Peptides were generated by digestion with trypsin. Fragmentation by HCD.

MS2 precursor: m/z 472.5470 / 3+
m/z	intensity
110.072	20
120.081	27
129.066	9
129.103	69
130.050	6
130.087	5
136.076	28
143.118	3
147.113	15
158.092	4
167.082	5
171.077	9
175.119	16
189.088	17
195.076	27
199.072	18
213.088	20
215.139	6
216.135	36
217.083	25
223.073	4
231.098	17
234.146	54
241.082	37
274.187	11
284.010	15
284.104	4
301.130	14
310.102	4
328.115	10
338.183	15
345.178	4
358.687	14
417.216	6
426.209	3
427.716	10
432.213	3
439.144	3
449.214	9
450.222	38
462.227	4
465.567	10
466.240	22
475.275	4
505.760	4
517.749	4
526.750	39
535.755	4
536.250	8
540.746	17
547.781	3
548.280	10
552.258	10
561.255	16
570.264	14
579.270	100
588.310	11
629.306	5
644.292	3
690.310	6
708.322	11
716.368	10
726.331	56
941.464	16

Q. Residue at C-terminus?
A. K = lysine.

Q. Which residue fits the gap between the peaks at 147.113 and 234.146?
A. Gap 87.033: serine (S), residue mass 87.032.

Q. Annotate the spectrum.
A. y1 +K = 147.11, y2 +S = 234.15, y4 +SE = 450.22, y5 +E = 579.27, y6 +F = 726.33, y7++ +K = 427.72, y8 +S = 941.46, y9++ +E = 535.76, y1-H2O = 129.10, y1-NH3 = 130.09, y2-H2O = 216.14, y3-H2O = 345.18, y4-H2O = 432.21, y5-H2O = 561.26, y6-H2O = 708.32, y8-H2O++ = 462.23, y9-H2O++ = 526.75, y10-H2O++ = 570.26, b2-H2O = 241.08, b3-H2O = 328.12, a2 = 231.10, internal ES-CO = 189.09, internal ES-H2O = 199.07, internal ES = 217.08, immonium F = 120.08

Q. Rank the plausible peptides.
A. EESESKFESESK, confident, 99%

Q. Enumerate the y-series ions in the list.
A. y1, y2, y4, y5, y6, y7, y8 and y9.